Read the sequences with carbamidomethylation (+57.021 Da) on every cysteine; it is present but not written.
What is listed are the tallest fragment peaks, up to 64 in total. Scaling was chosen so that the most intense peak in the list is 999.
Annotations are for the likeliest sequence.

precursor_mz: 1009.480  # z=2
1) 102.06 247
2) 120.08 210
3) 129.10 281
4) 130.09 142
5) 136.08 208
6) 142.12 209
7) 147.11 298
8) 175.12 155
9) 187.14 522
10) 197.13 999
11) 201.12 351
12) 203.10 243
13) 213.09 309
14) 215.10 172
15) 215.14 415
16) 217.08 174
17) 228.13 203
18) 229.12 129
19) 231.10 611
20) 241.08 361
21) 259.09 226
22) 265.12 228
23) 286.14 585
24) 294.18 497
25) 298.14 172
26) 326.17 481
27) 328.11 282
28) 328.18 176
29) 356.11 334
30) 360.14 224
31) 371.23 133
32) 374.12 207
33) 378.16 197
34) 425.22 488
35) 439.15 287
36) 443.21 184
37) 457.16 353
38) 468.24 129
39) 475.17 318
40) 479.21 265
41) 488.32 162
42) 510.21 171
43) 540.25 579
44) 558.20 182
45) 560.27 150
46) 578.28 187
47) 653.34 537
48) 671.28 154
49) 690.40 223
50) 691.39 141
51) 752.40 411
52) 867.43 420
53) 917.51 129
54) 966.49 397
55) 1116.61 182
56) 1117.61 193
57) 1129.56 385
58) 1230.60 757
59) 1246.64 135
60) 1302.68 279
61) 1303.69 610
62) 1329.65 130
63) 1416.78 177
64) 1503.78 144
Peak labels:
m/z 102.06: imm(E)
m/z 120.08: imm(F)
m/z 129.10: y1-H2O
m/z 130.09: y1-NH3
m/z 136.08: imm(Y)
m/z 147.11: y1
m/z 187.14: a2
m/z 197.13: b2-H2O
m/z 201.12: TV internal
m/z 203.10: TE-CO internal
m/z 213.09: TE-H2O internal
m/z 215.10: VD internal
m/z 215.14: b2
m/z 217.08: DT internal
m/z 229.12: LD internal
m/z 231.10: TE internal
m/z 241.08: EE-H2O internal
m/z 259.09: EE internal
m/z 265.12: TY internal
m/z 294.18: y2
m/z 326.17: b3-H2O
m/z 328.18: DVL internal
m/z 356.11: EED-H2O internal
m/z 360.14: TEE internal
m/z 374.12: EED internal
m/z 378.16: YVD internal
m/z 425.22: y3
m/z 443.21: DVLD internal
m/z 475.17: TEED internal
m/z 479.21: TYVD internal
m/z 540.25: y4
m/z 653.34: y5
m/z 671.28: b6-H2O
m/z 752.40: y6
m/z 867.43: y7
m/z 966.49: y8
m/z 1129.56: y9
m/z 1230.60: y10
Peptide: LTEEDTVTYVDVLDMFK (90%)
Modifications: none
Theoretical neutral mass: 2016.9602 Da
Share of listed intensity explained: 70%
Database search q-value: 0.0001
Protein: assimilatory sulfite reductase (NADPH) (cys-2, Q7RZE3)
Order taken from the database: L1-T2, E3-V7

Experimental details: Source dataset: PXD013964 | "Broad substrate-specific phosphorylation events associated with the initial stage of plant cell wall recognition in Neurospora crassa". The sample is from Neurospora crassa. Sample details: strain: FGSC 2489; genotype: wild type; medium: Vogel's salts, pre-grown on 2% sucrose; treatment: glucomannodextrins; dose: 2 mM; time: 2 minute. For digestion, trypsin was used. Measured on Q Exactive.